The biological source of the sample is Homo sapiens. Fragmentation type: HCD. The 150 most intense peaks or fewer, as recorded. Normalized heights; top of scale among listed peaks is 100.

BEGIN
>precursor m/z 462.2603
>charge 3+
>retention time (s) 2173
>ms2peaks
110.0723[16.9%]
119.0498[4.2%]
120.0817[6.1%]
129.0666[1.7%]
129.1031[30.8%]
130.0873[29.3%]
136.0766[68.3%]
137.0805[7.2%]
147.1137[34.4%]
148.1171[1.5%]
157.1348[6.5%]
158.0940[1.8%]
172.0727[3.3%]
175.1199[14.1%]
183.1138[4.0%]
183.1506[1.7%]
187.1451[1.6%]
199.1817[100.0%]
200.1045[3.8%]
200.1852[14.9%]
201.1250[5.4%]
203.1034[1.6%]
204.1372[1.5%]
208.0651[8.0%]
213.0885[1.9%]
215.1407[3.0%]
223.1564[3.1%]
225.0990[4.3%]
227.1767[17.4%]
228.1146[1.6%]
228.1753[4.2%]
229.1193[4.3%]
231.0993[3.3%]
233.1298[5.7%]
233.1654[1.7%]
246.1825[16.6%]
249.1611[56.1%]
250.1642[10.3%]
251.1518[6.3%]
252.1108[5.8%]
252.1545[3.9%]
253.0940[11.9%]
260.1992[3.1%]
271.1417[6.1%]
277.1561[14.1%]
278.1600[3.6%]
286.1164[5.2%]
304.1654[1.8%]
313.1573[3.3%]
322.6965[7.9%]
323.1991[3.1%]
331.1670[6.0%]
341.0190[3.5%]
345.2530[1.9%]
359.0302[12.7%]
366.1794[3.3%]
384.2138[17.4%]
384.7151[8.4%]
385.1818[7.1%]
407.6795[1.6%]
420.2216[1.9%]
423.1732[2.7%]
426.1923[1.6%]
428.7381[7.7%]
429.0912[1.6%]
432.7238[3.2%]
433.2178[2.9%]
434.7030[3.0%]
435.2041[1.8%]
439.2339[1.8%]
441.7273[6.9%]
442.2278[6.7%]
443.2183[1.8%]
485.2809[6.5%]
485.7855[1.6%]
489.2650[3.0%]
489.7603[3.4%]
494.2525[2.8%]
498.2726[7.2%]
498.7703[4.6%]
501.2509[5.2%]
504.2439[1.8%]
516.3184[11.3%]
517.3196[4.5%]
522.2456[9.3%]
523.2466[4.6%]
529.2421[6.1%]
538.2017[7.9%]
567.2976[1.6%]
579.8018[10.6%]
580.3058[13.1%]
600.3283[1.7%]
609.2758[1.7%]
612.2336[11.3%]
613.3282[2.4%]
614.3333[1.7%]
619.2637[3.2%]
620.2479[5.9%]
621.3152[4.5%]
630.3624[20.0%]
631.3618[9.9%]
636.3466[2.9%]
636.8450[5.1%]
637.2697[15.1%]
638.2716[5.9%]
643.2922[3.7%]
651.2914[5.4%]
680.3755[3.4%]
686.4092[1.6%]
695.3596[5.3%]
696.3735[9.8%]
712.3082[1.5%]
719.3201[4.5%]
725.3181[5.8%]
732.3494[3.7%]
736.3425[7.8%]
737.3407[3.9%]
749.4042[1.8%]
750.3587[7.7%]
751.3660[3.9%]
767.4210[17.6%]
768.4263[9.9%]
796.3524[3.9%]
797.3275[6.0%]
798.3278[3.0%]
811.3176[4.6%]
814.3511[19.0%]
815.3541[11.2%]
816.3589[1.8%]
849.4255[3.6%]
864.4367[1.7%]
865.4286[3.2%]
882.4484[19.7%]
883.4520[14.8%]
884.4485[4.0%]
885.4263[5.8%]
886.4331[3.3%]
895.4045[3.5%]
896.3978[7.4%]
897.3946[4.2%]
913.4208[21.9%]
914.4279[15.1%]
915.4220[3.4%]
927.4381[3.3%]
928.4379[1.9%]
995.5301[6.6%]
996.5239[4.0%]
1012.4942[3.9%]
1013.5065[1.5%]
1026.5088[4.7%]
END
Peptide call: LLYLDHNGNVVK
Match confidence: secure, 99%
Formula: C63H101N17O18 | Calculated mass: 1383.7510 Da | Intensity explained: 60% | From protein: Inhibin beta E chain (INHBE, P58166) | Residues: 325-336 | Taxon: Homo sapiens | Measured neutral mass: 1383.759 Da | Order not shown by the fragments: G8-N9
Assignments: H immonium 110.0723; y1-H2O 129.1031; y1-NH3 130.0873; Y immonium 136.0766; Y immonium iso1 137.0805; y1 147.1137; y1 iso1 148.1171; NG internal 172.0727; a2 199.1817; a2 iso1 200.1852; LD-CO internal 201.1250; DH-CO internal 225.0990; b2 227.1767; LD internal 229.1193; y2 246.1825; LY-CO internal 249.1611; LY-CO internal iso1 250.1642; HN internal 252.1108; DH internal 253.0940; GNV internal 271.1417; LY internal 277.1561; LY internal iso1 278.1600; NGN internal 286.1164; y3 345.2530; LDH internal 366.1794; y7++ 384.2138; y7++ iso1 384.7151; HNGN internal 423.1732; y8-H2O++ 432.7238; y8-NH3++ 433.2178; y8++ 441.7273; y8++ iso1 442.2278; y9-H2O++ 489.2650; y9-NH3++ 489.7603; y9++ 498.2726; y9++ iso1 498.7703; y5 516.3184; y5 iso1 517.3196; YLDH internal 529.2421; y10++ 579.8018; y10++ iso1 580.3058; y6-NH3 613.3282; y6-NH3 iso1 614.3333; y6 630.3624; y6 iso1 631.3618; y11++ 636.3466; y7 767.4210; y7 iso1 768.4263; y8-H2O 864.4367; y8-NH3 865.4286; y8 882.4484; y8 iso1 883.4520; y8 iso2 884.4485; y9 995.5301